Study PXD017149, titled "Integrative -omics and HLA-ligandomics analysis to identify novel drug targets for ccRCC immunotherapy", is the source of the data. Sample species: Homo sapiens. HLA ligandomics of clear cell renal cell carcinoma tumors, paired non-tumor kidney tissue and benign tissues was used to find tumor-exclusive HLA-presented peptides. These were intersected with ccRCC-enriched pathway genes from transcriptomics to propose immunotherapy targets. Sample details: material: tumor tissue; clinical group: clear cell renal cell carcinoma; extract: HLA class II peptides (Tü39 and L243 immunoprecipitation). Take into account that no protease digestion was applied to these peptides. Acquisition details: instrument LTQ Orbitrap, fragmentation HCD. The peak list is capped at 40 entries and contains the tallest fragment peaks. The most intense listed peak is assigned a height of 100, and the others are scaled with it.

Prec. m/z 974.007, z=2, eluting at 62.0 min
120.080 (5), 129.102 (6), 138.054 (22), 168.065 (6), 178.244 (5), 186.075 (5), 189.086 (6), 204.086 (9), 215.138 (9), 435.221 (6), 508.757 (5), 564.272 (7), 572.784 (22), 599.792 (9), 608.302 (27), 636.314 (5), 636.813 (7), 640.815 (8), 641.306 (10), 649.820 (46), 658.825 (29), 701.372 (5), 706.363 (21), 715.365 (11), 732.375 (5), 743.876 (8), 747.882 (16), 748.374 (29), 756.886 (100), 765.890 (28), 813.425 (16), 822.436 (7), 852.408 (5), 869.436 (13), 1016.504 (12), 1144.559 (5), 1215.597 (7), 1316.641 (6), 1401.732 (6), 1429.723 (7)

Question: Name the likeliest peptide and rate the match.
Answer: QINRYGHFQATITIVEG
Assignment confidence: secure
Next best: none found

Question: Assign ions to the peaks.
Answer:
756.89: b_13-H2O²⁺
649.82: b_11-H2O²⁺
658.83: b_11²⁺
765.89: b_13²⁺
608.30: b_10²⁺
572.78: b_9²⁺
706.36: b_12-H2O²⁺
813.43: b_14-H2O²⁺
869.44: b_7
1016.50: b_8
715.37: b_12²⁺
215.14: internal-TI
599.79: b_10-NH3²⁺
1215.60: b_10
564.27: b_9-NH3²⁺
1429.72: b_12
822.44: b_14²⁺
1316.64: b_11
1401.73: a_12
1144.56: b_9
852.41: b_7-NH3
120.08: immonium F
732.38: b_6
508.76: b_8²⁺

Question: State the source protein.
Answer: Transmembrane glycoprotein NMB (GPNMB, Q14956), residues 370 to 386.

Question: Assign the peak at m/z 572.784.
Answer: That's b_9²⁺ at m/z 572.784, in other words the first 9 residues (QINRYGHFQ), charge 2+.